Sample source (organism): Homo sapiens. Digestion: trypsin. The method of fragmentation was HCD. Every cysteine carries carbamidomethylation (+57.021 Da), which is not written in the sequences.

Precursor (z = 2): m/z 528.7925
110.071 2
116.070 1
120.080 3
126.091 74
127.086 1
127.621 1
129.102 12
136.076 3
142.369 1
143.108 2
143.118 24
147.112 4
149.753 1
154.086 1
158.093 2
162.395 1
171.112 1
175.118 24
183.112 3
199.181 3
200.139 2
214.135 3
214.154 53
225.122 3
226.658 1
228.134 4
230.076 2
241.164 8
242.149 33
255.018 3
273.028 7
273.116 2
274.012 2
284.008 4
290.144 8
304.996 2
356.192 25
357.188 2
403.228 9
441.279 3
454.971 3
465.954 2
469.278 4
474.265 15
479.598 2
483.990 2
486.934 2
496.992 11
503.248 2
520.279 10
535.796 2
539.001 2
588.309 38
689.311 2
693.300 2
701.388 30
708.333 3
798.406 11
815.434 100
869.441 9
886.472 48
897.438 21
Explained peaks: y1 +R = 175.12; y2 +D = 290.14; y3 +L = 403.23; y4 +A = 474.27; y5 +N = 588.31; y6 +L = 701.39; y7 +N = 815.43; y8 +A = 886.47; b1 +[Acetyl]-K = 171.11; b2 +A = 242.15; b3 +N = 356.19; b4 +L = 469.28; y1-NH3 = 158.09; y2-NH3 = 273.12; y7-NH3 = 798.41; y8-NH3 = 869.44; b2-NH3 = 225.12; a1 = 143.12; a2 = 214.15; a4 = 441.28; p-NH3²⁺ = 520.28; internal-NL-CO = 200.14; internal-NL = 228.13
Best hit: [Acetyl]-KANLNALDR
Chance of being right: 99%
Next best: none in contention
PTMs: acetylation on the N-terminus
Elemental formula: C44H77N15O15
Monoisotopic mass: 1055.5724 Da
Mass error: -1.8 ppm
Explained intensity: 69%
Order not shown by the fragments: none